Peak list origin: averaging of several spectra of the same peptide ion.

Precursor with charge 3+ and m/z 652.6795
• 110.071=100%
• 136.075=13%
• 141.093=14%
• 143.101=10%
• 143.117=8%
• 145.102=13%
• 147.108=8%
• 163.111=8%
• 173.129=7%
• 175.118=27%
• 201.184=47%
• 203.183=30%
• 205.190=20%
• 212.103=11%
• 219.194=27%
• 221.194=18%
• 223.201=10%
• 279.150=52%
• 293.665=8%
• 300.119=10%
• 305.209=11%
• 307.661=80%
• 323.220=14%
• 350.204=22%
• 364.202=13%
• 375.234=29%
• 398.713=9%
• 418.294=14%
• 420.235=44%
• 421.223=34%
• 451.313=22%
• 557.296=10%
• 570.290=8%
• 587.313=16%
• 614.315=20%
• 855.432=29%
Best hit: (+304.21)-DHGINFIGPNPDSIR
Probability correct: 99%
Also possible: n/a
Modified residues: an iTRAQ 8-plex tag on the N-terminus
Calculated mass: 1955.0168 Da
Explained intensity: 60%
Cleavages seen: 9 of 14
From protein: Biotin carboxylase, chloroplastic (CAC2, O04983)
Location: 169-183
Taxon: Arabidopsis thaliana
Ions assigned: y1 (175.118), y3 (375.234), y5 (587.313), y8 (855.432), b1 (420.235), b2 (557.296), b2²⁺ (279.150), b3 (614.315), b3²⁺ (307.661), b4²⁺ (364.202), b5²⁺ (421.223), y5-NH3 (570.290), int PN (212.103), int PDS (300.119), imm H (110.071), cleaved tag (305.209)

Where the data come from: Sample from Arabidopsis thaliana. Fragmentation used: HCD.